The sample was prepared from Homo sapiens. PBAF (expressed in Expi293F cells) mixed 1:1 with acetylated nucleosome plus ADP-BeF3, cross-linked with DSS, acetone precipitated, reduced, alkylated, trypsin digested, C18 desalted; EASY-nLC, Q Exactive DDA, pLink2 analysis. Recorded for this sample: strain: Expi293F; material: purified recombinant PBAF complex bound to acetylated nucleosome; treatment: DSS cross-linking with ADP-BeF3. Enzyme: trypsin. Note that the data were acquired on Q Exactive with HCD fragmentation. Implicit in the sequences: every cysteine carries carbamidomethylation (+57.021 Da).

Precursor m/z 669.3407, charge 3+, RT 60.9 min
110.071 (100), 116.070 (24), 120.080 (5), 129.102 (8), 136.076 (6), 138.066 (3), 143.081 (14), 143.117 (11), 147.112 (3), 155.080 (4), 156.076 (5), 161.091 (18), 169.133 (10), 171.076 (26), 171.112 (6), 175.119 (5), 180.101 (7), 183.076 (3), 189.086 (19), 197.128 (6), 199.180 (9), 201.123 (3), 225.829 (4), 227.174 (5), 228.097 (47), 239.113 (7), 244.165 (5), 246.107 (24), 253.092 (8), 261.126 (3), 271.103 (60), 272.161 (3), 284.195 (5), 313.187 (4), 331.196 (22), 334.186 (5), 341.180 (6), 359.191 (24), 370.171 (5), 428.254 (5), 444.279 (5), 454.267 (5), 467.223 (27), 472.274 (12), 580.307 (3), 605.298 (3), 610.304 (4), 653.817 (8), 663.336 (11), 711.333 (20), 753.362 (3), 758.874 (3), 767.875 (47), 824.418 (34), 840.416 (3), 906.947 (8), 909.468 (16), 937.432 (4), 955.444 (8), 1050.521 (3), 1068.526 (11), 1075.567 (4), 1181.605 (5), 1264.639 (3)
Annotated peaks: 271.103 y2 +HD | 370.171 y3 +V | 467.223 y4 +P | 580.307 y5 +I | 610.304 y12++ | 653.817 y13++ +S | 711.333 y14++ +D | 767.875 y15++ +L | 824.418 y16++ +I | 909.468 y18++ +GL | 189.086 b2 +ST | 246.107 b3 +G | 359.191 b4 +L | 472.274 b5 +I | 253.092 y2-H2O | 758.874 y15-H2O++ | 171.076 b2-H2O | 228.097 b3-H2O | 341.180 b4-H2O | 454.267 b5-H2O | 161.091 a2 | 331.196 a4 | 444.279 a5 | 663.336 p-H2O+++ | 143.117 internal GL-CO | 169.133 internal PV-CO | 171.112 internal GL | 197.128 internal PV | 199.180 internal LI-CO | 227.174 internal LI | 239.113 internal TH | 272.161 internal TGL | 284.195 internal GLI | 334.186 internal PVH | 110.071 immonium H
Plausible peptides:
  STGLILDSGATHTTAIPVHD (very high)
Theoretical neutral mass: 2005.0116 Da | Share of listed intensity explained: 79% | Bonds covered: 11 of 19 | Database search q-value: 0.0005 | Species: Homo sapiens | Measured neutral mass: 2005.000 Da | Peptide ends: one end was not made by the enzyme